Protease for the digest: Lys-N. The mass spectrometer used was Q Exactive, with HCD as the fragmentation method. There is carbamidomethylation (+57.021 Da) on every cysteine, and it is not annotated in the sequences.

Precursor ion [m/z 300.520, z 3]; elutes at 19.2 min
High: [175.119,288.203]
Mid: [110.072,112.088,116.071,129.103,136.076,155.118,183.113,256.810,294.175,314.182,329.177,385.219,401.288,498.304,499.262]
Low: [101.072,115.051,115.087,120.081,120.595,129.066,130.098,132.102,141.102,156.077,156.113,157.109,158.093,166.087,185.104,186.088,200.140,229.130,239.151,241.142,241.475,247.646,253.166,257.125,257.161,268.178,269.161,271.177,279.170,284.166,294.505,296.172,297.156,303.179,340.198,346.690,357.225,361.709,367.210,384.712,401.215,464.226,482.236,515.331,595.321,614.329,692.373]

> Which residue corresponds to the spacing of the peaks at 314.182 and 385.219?
A gap of 71.037 fits alanine (A), residue mass 71.037.

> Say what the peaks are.
175.119 [y(1) +R], 288.203 [y(2) +L], 401.288 [y(3) +I], 515.331 [y(4) +N], 257.161 [b(3) +KGA], 314.182 [b(4) +G], 385.219 [b(5) +A], 499.262 [b(6) +N], 157.109 [y(1)-H2O], 158.093 [y(1)-NH3], 271.177 [y(2)-NH3], 498.304 [y(4)-NH3], 239.151 [b(3)-H2O], 296.172 [b(4)-H2O], 297.156 [b(4)-NH3], 367.210 [b(5)-H2O], 482.236 [b(6)-NH3], 595.321 [b(7)-NH3], 357.225 [a(5)], 101.072 [int GA-CO], 129.066 [int GA], 186.088 [int AN], 257.125 [int GAGA], 112.088 [Imm-R-NH3]

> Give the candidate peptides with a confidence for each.
KGAGANILR
Reliability: secure, 99%
Lower-ranked matches: none close

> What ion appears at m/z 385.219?
The signal at m/z 385.219 corresponds to b(5), namely the first 5 residues (KGAGA), charge 1+.

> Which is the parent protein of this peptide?
ADP/ATP translocase (BOX15_Mlig015634g1, A0A267FYQ0), residues 275 to 283.